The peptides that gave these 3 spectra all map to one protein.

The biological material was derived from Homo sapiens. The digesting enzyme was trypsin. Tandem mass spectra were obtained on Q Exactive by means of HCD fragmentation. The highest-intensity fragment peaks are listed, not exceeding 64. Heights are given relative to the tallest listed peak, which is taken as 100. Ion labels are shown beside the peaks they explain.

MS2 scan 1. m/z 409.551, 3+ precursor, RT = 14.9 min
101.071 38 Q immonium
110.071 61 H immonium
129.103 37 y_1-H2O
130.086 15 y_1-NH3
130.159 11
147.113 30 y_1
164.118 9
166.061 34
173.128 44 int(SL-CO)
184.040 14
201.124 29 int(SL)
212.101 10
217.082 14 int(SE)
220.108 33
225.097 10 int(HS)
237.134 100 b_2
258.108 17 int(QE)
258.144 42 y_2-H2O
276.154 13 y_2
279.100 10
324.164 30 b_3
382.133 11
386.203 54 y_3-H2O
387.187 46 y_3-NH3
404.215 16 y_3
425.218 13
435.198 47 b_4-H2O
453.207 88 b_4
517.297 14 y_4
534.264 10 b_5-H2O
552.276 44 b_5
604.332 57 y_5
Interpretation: VHSEVASLQEK - 99%

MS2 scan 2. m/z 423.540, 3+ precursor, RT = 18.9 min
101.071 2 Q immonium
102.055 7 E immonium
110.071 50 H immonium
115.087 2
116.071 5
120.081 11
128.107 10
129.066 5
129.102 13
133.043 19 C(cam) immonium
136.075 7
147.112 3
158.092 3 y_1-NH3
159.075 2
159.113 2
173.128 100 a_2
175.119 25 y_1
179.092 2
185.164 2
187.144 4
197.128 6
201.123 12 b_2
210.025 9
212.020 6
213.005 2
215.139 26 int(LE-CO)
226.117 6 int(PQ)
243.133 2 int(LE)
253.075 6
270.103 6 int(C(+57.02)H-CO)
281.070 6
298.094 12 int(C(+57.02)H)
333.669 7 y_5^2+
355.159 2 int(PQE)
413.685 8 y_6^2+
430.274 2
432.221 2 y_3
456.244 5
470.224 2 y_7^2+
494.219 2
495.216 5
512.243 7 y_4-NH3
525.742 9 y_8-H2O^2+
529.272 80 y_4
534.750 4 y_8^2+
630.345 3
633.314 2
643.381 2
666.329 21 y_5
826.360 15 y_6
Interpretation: SLEIC(+57.02)HPQER - 99%

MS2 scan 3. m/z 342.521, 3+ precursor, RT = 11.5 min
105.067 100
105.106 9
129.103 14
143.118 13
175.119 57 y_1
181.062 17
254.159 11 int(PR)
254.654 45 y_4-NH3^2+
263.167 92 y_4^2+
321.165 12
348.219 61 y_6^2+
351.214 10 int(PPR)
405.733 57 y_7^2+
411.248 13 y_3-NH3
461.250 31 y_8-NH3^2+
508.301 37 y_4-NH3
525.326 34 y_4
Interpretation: SQDGLPPRR - 99%

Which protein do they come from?
Acyl-coenzyme A thioesterase 9, mitochondrial (ACOT9, Q9Y305).

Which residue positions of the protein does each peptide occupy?
SQDGLPPRR (74-82), SLEICHPQER (295-304), VHSEVASLQEK (373-383).

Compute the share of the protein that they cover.
7% of the sequence (30 out of 439 residues).